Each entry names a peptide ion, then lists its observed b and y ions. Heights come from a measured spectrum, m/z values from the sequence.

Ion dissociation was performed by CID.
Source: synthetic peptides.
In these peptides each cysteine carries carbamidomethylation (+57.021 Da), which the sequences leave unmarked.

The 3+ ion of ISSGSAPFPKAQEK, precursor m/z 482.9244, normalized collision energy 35
201.123 Th, 1000 b2 / 404.214 Th, 100 y3 /
472.764 Th, 200 y8++ / 508.282 Th, 200 y9++ /
551.798 Th, 400 y10++ / 580.309 Th, 700 y11++ /
623.825 Th, 10000 y12++ / 667.341 Th, 3401 y13++

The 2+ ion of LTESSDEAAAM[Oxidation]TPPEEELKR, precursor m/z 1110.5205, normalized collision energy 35
416.298 Th, 208 y3 / 545.341 Th, 417 y4 /
633.273 Th, 208 b6 / 674.383 Th, 729 y5 /
762.315 Th, 312 b7 / 794.388 Th, 833 y14++ /
803.426 Th, 208 y6 / 833.352 Th, 208 b8 /
851.901 Th, 208 y15++ / 895.417 Th, 312 y16++ /
900.479 Th, 833 y7 / 904.389 Th, 312 b9 /
938.933 Th, 1146 y17++ / 975.427 Th, 521 b10 /
997.531 Th, 10000 y8 / 1003.455 Th, 417 y18++ /
1053.978 Th, 104 y19++ / 1098.579 Th, 2188 y9 /
1122.462 Th, 104 b11 / 1223.510 Th, 625 b12 /
1245.614 Th, 1562 y10 / 1316.651 Th, 2291 y11 /
1387.689 Th, 1666 y12 / 1458.726 Th, 1250 y13 /
1546.658 Th, 208 b15 / 1587.768 Th, 625 y14 /
1702.795 Th, 104 y15

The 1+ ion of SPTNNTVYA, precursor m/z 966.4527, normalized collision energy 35
400.183 Th, 968 b4 / 514.226 Th, 2581 b5 /
615.273 Th, 3547 b6 / 681.320 Th, 645 y6 /
714.342 Th, 10000 b7 / 782.368 Th, 323 y7 /
877.405 Th, 8711 b8 / 879.421 Th, 645 y8

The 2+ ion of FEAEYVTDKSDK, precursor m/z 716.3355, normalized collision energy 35
262.140 Th, 540 y2 / 277.118 Th, 2703 b2 /
347.174 Th, 270 y6++ / 348.155 Th, 1892 b3 /
349.172 Th, 946 y3 / 396.709 Th, 405 y7++ /
477.198 Th, 4055 b4 / 478.240 Th, 2028 y8++ /
542.761 Th, 1216 y9++ / 578.280 Th, 10000 y10++ /
592.294 Th, 1487 y5 / 640.261 Th, 1216 b5 /
643.283 Th, 2162 b11++ / 693.341 Th, 5811 y6 /
739.330 Th, 946 b6 / 792.410 Th, 3784 y7 /
840.377 Th, 270 b7 / 955.404 Th, 7705 b8 /
1083.499 Th, 405 b9 / 1084.516 Th, 2974 y9 /
1155.553 Th, 3513 y10 / 1170.531 Th, 811 b10 /
1284.595 Th, 1216 y11 / 1285.558 Th, 2297 b11

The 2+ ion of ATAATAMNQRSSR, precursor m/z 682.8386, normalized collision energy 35
244.129 Th, 4546 b3 / 262.151 Th, 1818 y2 /
315.166 Th, 3181 b4 / 349.183 Th, 7271 y3 /
374.196 Th, 909 y6++ / 416.214 Th, 2273 b5 /
439.717 Th, 3181 y7++ / 475.235 Th, 3635 y8++ /
487.251 Th, 3181 b6 / 505.284 Th, 2273 y4 /
508.751 Th, 1818 b10++ / 525.759 Th, 6362 y9++ /
552.267 Th, 909 b11++ / 561.278 Th, 6362 y10++ /
595.783 Th, 1364 b12++ / 596.796 Th, 8184 y11++ /
618.292 Th, 2273 b7 / 633.343 Th, 5454 y5 /
647.320 Th, 5454 y12++ / 732.334 Th, 1364 b8 /
747.386 Th, 3181 y6 / 860.393 Th, 1364 b9 /
878.426 Th, 3181 y7 / 949.463 Th, 2727 y8 /
1016.494 Th, 8184 b10 / 1050.511 Th, 1818 y9 /
1103.526 Th, 2727 b11 / 1121.548 Th, 2273 y10 /
1190.558 Th, 10000 b12

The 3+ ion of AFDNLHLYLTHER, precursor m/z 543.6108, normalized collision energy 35
175.119 Th, 100 y1 / 219.113 Th, 600 b2 /
271.638 Th, 200 y4++ / 304.162 Th, 100 y2 /
334.140 Th, 100 b3 / 409.711 Th, 100 y6++ /
441.220 Th, 400 y3 / 448.183 Th, 100 b4 /
466.253 Th, 200 y7++ / 487.740 Th, 400 b8++ /
534.783 Th, 2700 y8++ / 561.267 Th, 200 b5 /
591.325 Th, 400 y9++ / 648.346 Th, 1300 y10++ /
655.352 Th, 300 y5 / 698.326 Th, 300 b6 /
705.860 Th, 10000 y11++ / 727.857 Th, 400 b12++ /
779.394 Th, 1000 y12++ / 818.416 Th, 200 y6 /
974.473 Th, 100 b8

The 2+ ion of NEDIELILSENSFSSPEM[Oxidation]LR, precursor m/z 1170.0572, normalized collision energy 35
359.120 Th, 200 b3 / 435.238 Th, 500 y3 /
472.204 Th, 300 b4 / 564.281 Th, 400 y4 /
592.274 Th, 200 y10++ / 601.246 Th, 200 b5 /
661.334 Th, 10000 y5 / 700.312 Th, 300 y12++ /
714.330 Th, 1801 b6 / 748.366 Th, 7500 y6 /
756.854 Th, 300 y13++ / 813.396 Th, 300 y14++ /
827.415 Th, 3999 b7 / 835.398 Th, 5601 y7 /
934.459 Th, 300 y16++ / 940.499 Th, 4199 b8 /
982.466 Th, 4600 y8 / 991.001 Th, 400 y17++ /
1027.531 Th, 1801 b9 / 1048.514 Th, 200 y18++ /
1069.498 Th, 3000 y9 / 1113.036 Th, 700 y19++ /
1156.573 Th, 800 b10 / 1183.541 Th, 4099 y10 /
1270.616 Th, 2200 b11 / 1312.584 Th, 3000 y11 /
1357.648 Th, 1899 b12 / 1399.616 Th, 9902 y12 /
1504.717 Th, 2100 b13 / 1512.700 Th, 7900 y13 /
1591.749 Th, 3799 b14 / 1625.784 Th, 2900 y14 /
1678.781 Th, 3799 b15 / 1738.868 Th, 1100 y15 /
1775.833 Th, 200 b16 / 1867.911 Th, 300 y16 /
1904.876 Th, 600 b17

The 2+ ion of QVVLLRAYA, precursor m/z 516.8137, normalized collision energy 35
228.134 Th, 1538 b2 / 253.118 Th, 1538 y2 /
327.203 Th, 1538 b3 / 353.716 Th, 769 y6++ /
403.250 Th, 1538 y7++ / 440.287 Th, 1538 b4 /
452.784 Th, 769 y8++ / 472.290 Th, 6152 b8++ /
480.257 Th, 10000 y4 / 593.341 Th, 6924 y5 /
706.425 Th, 4614 y6 / 709.472 Th, 1538 b6 /
780.509 Th, 769 b7 / 805.493 Th, 6924 y7